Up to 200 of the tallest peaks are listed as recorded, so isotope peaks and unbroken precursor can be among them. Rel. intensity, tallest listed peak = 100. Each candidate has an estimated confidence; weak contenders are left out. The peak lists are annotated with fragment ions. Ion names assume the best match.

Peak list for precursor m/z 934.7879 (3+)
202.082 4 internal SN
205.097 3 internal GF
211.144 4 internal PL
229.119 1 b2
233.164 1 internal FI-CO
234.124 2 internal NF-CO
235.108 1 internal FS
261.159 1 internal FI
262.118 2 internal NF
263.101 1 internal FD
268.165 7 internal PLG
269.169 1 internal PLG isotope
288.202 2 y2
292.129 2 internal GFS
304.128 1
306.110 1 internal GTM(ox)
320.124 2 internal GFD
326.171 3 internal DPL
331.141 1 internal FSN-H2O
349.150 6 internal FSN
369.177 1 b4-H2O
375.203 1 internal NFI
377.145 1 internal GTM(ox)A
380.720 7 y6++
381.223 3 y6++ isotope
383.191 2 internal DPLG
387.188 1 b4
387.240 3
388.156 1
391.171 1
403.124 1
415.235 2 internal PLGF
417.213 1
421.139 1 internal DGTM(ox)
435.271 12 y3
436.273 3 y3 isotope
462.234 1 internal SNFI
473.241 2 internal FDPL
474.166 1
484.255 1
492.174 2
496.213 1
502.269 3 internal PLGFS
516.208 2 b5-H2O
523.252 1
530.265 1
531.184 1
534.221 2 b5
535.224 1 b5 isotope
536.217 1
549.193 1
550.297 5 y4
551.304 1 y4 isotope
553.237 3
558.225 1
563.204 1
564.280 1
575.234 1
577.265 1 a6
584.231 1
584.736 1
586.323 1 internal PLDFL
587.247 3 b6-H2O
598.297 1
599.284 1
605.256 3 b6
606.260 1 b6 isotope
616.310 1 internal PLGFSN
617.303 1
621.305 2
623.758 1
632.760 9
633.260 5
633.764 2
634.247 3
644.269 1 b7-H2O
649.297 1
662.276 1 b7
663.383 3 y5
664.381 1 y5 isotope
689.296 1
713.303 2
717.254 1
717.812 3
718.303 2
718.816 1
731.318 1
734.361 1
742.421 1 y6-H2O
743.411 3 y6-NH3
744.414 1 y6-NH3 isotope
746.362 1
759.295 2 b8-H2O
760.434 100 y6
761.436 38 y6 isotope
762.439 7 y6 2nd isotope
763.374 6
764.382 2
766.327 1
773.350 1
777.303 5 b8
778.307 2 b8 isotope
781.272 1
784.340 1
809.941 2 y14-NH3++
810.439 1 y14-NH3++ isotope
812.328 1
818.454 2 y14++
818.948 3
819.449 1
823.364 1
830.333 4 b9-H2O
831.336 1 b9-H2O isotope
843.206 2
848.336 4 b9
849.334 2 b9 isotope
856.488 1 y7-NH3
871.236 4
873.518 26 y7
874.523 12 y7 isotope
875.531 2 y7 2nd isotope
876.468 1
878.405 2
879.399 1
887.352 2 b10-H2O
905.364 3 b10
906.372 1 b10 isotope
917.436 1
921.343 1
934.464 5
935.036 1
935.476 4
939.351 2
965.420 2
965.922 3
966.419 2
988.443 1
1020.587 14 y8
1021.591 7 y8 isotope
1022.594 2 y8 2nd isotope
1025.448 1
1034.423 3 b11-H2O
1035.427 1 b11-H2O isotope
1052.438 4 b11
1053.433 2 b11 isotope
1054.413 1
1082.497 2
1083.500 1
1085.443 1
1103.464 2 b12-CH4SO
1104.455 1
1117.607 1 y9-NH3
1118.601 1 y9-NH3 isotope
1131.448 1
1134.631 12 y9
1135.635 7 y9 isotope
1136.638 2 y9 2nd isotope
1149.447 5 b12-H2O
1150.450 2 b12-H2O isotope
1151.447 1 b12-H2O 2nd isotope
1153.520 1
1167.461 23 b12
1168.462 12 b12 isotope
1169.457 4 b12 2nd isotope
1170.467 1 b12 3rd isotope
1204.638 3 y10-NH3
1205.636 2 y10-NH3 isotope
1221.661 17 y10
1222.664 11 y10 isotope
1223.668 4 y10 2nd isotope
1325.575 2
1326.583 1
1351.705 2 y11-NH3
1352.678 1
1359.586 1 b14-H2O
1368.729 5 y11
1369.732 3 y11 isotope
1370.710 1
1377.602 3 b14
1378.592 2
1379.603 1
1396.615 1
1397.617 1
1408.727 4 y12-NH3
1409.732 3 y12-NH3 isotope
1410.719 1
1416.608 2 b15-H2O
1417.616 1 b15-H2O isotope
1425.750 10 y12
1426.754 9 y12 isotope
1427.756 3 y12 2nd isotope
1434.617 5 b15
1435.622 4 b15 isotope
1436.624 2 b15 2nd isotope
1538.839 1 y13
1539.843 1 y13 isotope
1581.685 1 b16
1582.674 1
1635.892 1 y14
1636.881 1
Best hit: LDGTM(ox)AGDAGFDPLGFSNFIPLDFLR
Confidence in the match: firm, 99%
Other contenders: none close
Elemental formula: C128H188N30O39S | Theoretical neutral mass: 2801.3371 Da | Matched intensity: 79% | From protein: Light harvesting complex protein (LHCP34, D7FWB9) | Protein positions: 53-78 | Observed mass: 2801.342 Da | Order taken from the database: L1-D2, G3-T4, L25-R26

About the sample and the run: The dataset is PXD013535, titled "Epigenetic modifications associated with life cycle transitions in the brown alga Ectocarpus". Organism(s): Ectocarpus siliculosus. Sample conditions: strain: Ec32; material: histones from isolated nuclei; extract: acid-extracted histones, SDS-PAGE gel band, protease digest. The enzyme used for digestion was trypsin. Precursors were fragmented using HCD; instrument: Q Exactive HF-X.